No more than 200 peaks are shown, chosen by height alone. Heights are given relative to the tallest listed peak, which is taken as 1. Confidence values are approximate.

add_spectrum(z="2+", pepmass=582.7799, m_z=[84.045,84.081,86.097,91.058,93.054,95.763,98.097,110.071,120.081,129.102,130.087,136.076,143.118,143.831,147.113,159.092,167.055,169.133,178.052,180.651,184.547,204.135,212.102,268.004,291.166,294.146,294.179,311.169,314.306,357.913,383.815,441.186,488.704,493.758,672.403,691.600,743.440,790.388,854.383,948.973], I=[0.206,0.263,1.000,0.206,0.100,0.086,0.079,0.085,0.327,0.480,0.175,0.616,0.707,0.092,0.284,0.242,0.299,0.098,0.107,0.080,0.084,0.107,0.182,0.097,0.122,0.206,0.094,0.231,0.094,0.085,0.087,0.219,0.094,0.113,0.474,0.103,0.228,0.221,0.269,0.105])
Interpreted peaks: 84.08 [immonium K-NH3] | 86.10 [immonium L/I] | 129.10 [y1-H2O] | 130.09 [y1-NH3] | 147.11 [y1] | 159.09 [immonium W] | 212.10 [b2] | 294.15 [y2] | 311.17 [b3] | 441.19 [y3] | 790.39 [y6-CH4SO] | 854.38 [y6]
Match: NPVWNLM(ox)M(ox)K (secure)
PTMs: oxidation on M7 and oxidation on M8
Theoretical neutral mass: 1163.5467 Da
Error: -1.3 ppm
Bonds covered: 5 of 8
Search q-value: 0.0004
Residues whose order the peaks leave open: N1-P2, W4-L6

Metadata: The sample is from Flavobacterium johnsoniae. Recorded for this sample: strain: CJ1827 (streptomycin-resistant derivative of ATCC 17061); material: cell lysate; medium: Casitone Yeast Extract (CYE); extract: anti-GFP co-immunoprecipitation after DSSO cross-linking. The protease here was trypsin. Instrument of acquisition: Q Exactive Plus. Charge deconvolution was applied to those fragments whose charge was readable.